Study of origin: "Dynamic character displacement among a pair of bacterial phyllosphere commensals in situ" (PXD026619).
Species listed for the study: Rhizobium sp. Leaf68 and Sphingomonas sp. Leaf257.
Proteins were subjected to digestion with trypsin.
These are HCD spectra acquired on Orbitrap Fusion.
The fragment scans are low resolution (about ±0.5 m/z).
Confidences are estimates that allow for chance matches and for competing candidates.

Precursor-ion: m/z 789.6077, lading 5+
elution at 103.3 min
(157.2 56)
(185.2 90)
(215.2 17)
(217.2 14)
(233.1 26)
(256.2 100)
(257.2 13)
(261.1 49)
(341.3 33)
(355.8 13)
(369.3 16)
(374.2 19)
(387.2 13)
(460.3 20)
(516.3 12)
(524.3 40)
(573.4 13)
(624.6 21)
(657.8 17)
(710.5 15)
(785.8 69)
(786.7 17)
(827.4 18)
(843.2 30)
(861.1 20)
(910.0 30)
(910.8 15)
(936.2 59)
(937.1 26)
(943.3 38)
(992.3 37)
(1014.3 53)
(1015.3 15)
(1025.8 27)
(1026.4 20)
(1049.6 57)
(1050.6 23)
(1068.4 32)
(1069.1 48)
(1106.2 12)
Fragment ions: [(256.2, "b3"), (185.2, "b2"), (785.8, "y14(2+)"), (936.2, "y17(2+)"), (1049.6, "y9"), (157.2, "a2 or y1-H2O"), (1014.3, "y19(2+)"), (943.3, "y26(3+)"), (992.3, "y27(3+)"), (1068.4, "y30(3+)"), (843.2, "y15(2+)"), (910.0, "y25(3+)"), (1025.8, "y28(3+)"), (1050.6, "y9 M+1"), (861.1, "y24(3+)"), (460.3, "y4"), (827.4, "y23(3+)"), (657.8, "y18(3+) or y11(2+)"), (369.3, "b4"), (710.5, "y6"), (573.4, "y5"), (355.8, "y6(2+)"), (1106.2, "y31(3+)")]
Possible peptides: {"LAAIMELGATFVFTHDSIGVGEDGPTHQPIEHLATLR": "99%"}
Formula: C176H275N47O54S
Theoretical neutral mass: 3942.9938 Da
Mass error: +2.1 ppm
Intensity explained: 68%
Bond coverage: 19 of 36
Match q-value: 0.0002
Precursor neutral mass: 3943.002 Da
Stretches of unproven order: L1-A2, M5-E6, G8-A9, H15-I18, G19-V20, G21-E22, G24-Q28, P29-E31, A34-R37